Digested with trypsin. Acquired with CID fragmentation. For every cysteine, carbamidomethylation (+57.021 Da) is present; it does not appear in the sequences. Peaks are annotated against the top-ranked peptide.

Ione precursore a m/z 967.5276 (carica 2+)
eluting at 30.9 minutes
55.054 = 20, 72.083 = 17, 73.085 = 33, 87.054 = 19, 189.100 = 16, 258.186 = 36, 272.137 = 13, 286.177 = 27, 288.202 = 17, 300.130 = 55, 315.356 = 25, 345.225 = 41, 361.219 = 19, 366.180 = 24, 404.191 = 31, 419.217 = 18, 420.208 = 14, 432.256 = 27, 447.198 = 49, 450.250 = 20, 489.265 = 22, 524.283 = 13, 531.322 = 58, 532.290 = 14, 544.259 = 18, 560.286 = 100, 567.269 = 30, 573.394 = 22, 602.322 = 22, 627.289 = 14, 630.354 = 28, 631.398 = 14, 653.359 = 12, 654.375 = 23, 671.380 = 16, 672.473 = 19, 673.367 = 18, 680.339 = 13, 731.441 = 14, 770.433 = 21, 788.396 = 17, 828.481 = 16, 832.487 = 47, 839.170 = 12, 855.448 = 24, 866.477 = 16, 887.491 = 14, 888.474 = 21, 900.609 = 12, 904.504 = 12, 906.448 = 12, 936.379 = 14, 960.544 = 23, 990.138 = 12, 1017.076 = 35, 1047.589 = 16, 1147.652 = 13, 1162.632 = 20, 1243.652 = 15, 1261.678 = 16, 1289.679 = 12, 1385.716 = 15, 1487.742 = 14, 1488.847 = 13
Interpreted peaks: 72.083 = imm V; 87.054 = a1; 272.137 = a3; 286.177 = int. VVS; 288.202 = y2; 300.130 = b3; 345.225 = y3; 432.256 = y4; 447.198 = b4; 524.283 = y10++; 531.322 = y5; 532.290 = a5; 560.286 = b5; 673.367 = b6; 731.441 = y7; 788.396 = b7; 832.487 = y8; 960.544 = y9; 1047.589 = y10; 1243.652 = y12-H2O; 1261.678 = y12; 1385.716 = b13-H2O
Shortlist:
* [Carbamyl]-AGQFLLDVSQTTVVSGIR - 90%
PTMs: carbamylation on the N-terminus; Error: +7.1 ppm; Intensity explained: 44%; Bonds covered: 13 of 17